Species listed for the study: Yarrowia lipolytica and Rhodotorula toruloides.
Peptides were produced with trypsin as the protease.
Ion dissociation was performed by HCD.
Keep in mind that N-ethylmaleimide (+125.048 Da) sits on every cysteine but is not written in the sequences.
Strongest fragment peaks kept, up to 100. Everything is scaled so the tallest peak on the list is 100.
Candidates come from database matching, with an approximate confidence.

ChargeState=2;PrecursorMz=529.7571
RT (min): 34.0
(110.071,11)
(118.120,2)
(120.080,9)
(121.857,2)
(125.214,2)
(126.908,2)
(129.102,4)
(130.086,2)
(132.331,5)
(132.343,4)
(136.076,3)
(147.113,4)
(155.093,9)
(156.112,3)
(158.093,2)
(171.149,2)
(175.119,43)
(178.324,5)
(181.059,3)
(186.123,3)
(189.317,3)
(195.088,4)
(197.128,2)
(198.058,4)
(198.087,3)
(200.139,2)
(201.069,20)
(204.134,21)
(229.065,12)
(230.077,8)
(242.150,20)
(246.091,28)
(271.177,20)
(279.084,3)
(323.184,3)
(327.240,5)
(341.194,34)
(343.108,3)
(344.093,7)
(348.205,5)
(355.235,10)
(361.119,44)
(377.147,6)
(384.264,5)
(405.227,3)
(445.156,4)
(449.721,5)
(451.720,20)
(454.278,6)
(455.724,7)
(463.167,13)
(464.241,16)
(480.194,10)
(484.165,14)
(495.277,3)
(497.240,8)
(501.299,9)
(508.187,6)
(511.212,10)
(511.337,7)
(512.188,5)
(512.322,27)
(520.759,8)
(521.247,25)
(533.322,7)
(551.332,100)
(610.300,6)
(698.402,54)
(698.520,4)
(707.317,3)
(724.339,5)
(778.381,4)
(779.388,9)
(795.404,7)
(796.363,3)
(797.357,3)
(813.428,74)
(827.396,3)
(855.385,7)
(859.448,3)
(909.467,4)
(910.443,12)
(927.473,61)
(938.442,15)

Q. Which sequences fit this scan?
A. MNDFPIHGK (near certain, 99%)

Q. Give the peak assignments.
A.
| m/z | ion |
|---|---|
| 551.33 | y5 |
| 813.43 | y7 |
| 927.47 | y8 |
| 698.40 | y6 |
| 361.12 | b3 |
| 341.19 | y3 |
| 246.09 | b2 |
| 521.25 | precursor-NH3 2+ |
| 204.13 | y2 |
| 464.24 | y8 2+ |
| 910.44 | y8-NH3 |
| 229.07 | b2-NH3 |
| 110.07 | immonium H |
| 480.19 | a4 |
| 120.08 | immonium F |
| 230.08 | internal-ND |
| 520.76 | precursor-H2O 2+ |
| 344.09 | b3-NH3 |
| 455.72 | y8-NH3 2+ |
| 855.39 | b7 |
| 377.15 | internal-NDF |
| 454.28 | y4 |
| 508.19 | b4 |
| 348.21 | internal-PIH |
| 147.11 | y1 |
| 129.10 | y1-H2O |
| 909.47 | y8-H2O |
| 195.09 | internal-HG |
| 186.12 | y2-H2O |
| 323.18 | y3-H2O |
| 495.28 | internal-FPIH |
| 343.11 | b3-H2O |
| 405.23 | internal-PIHG |
| 130.09 | y1-NH3 |

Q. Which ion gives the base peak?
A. m/z 551.332 = y5; the last 5 residues (PIHGK), charge 1+.

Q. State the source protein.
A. RHTO0S02e03928g1_1 (RHTO0S_02e03928g, A0A061APC3, Rhodotorula toruloides), residues 698 to 706; it is shared, with other genes numbering 3.

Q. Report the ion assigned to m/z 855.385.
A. Assignment for m/z 855.385: b7, i.e. the first 7 residues (MNDFPIH), charge 1+.